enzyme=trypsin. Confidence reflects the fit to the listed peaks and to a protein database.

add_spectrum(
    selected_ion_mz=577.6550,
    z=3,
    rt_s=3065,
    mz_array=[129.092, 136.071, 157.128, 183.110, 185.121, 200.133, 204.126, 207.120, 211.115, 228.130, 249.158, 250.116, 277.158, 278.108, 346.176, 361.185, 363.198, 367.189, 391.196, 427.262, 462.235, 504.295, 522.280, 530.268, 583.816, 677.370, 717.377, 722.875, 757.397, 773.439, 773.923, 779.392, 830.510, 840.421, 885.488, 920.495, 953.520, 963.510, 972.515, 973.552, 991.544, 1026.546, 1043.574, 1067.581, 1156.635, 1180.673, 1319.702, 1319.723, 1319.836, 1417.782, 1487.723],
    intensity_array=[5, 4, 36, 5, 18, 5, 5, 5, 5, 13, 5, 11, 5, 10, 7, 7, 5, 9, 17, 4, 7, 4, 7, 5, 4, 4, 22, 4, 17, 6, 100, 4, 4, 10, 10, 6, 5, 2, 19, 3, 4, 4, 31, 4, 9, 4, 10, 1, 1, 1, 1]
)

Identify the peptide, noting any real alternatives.
AILNYIASKYNLYGK
Match probability: 99%

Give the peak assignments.
  773.923 y13++
  1043.574 y9
  717.377 y12++
  972.515 y8
  757.397 y6
  391.196 int(LNY)
  228.130 int(LN)
  1319.702 y11
  885.488 y7
  1156.635 y10
  462.235 int(NYIA)
  522.280 y9++
  277.158 int(YI)
  249.158 int(YI-CO)
  1026.546 y9-NH3

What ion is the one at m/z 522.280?
m/z 522.280: y9++, the last 9 residues (ASKYNLYGK), charge 2+.